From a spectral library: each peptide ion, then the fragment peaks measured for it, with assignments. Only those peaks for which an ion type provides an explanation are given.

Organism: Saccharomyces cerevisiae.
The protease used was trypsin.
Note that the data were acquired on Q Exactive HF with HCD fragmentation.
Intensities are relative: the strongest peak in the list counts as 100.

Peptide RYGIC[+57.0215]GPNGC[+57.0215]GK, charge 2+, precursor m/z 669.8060
peak 112.087 / 9 immonium R-NH3
peak 129.102 / 100 y1-H2O
peak 130.086 / 49 y1-NH3
peak 133.043 / 26 immonium C(cam)
peak 136.076 / 17 immonium Y
peak 147.113 / 62 y1
peak 186.124 / 26 y2-H2O
peak 187.108 / 8 y2-NH3
peak 204.134 / 75 y2
peak 269.124 / 27 GPN internal
peak 326.144 / 18 GPNG internal
peak 364.165 / 29 y3
peak 377.193 / 14 b3
peak 421.186 / 32 y4
peak 462.282 / 35 a4
peak 486.177 / 9 PNGC[+57.0215]G internal
peak 490.278 / 32 b4
peak 622.313 / 22 a5
peak 632.280 / 10 y6
peak 650.308 / 37 b5
peak 661.298 / 9 precursor-NH3++
peak 679.336 / 26 a6
peak 689.302 / 12 y7
peak 707.330 / 64 b6
peak 890.433 / 15 a8
peak 901.398 / 9 b8-NH3
peak 918.424 / 24 b8
peak 947.452 / 27 a9
peak 975.446 / 27 b9
Confidence: 99%